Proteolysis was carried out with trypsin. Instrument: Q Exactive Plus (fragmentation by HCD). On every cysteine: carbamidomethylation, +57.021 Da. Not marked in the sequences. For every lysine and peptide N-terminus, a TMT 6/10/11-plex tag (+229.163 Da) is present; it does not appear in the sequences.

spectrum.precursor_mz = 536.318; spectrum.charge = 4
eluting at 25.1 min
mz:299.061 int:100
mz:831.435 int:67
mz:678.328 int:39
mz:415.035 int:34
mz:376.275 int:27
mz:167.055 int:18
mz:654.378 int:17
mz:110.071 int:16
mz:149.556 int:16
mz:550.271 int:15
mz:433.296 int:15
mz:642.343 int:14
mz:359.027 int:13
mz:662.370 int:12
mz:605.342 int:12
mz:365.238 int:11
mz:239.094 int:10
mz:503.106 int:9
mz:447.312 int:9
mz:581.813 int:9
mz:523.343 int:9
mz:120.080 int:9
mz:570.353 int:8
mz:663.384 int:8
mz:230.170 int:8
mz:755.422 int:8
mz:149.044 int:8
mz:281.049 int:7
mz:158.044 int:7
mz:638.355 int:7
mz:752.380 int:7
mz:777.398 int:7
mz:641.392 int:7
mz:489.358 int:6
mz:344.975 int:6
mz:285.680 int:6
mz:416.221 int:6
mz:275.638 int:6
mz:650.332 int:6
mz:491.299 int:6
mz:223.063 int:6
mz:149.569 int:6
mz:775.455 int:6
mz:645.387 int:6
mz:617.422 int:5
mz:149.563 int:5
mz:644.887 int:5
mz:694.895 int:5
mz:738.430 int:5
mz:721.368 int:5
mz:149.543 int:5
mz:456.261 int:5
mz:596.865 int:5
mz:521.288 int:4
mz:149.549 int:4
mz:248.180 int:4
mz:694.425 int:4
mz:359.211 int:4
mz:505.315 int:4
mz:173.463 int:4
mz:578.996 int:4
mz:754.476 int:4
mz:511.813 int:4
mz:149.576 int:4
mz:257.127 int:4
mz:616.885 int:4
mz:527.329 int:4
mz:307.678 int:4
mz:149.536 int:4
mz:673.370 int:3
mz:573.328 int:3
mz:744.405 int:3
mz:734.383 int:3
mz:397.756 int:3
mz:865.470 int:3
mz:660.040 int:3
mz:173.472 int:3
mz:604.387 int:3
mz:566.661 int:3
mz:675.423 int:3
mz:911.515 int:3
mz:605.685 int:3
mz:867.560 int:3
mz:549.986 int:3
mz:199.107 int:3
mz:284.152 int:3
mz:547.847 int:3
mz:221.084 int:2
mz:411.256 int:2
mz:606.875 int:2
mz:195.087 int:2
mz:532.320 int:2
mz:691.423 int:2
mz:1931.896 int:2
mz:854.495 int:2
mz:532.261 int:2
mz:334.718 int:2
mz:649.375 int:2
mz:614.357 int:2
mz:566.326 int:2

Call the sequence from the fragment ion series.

With m/z 536.318 and charge 4+, the precursor has a neutral mass of 2141.243 Da.

y series | from C-terminus | start H2O + H+ (19.018):
y1 376.275: +357.257 = K(+229.16)
y2 433.296: +57.021 = G
y3 570.353: +137.057 = H
y4 641.392: +71.039 = A
y5 754.476: +113.084 = L/I
y6 867.560: +113.084 = L/I
What is left from the last y ion to MH+: 1274.69 = residues left unassigned

b ladder, read from the N-terminal end, beginning with a proton (1.007):
b1 359.211: +358.204 = E with the terminal +229.16
b2 456.261: +97.050 = P
b3 642.343: +186.082 = W
b4 755.422: +113.079 = L/I
b5 854.495: +99.073 = V
b6 911.515: +57.020 = G

Given the precursor mass, the b ion at 911.515 and the y ion at 867.560 break bonds that are 364.18 apart: residues left unassigned

That gives EPWLVG[364.18]LLAHGK; these steps do not settle the rest. Mass does not tell L from I, so L stands for either.

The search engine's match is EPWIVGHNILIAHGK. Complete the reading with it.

Gap 364.18 -> HNI (364.186)
The whole peptide comes to 2141.252 Da, against 2141.243 measured.

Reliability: very high, 99%
Assignments: y1 (376.275), imm. H (110.071), y2 (433.296), b3 (642.343), b8^2 (581.813), y3 (570.353), intact tag (230.170), b4 (755.422), b9^2 (638.355), y4 (641.392), y3^2 (285.680), y10^2 13C (645.387), y10^2 (644.887), b10^2 (694.895), b2 (456.261), y11^2 (694.425), b1 (359.211), y5 (754.476), b6 (911.515), y6 (867.560), y8^2 (547.847), y9^3 (411.256), b5 (854.495)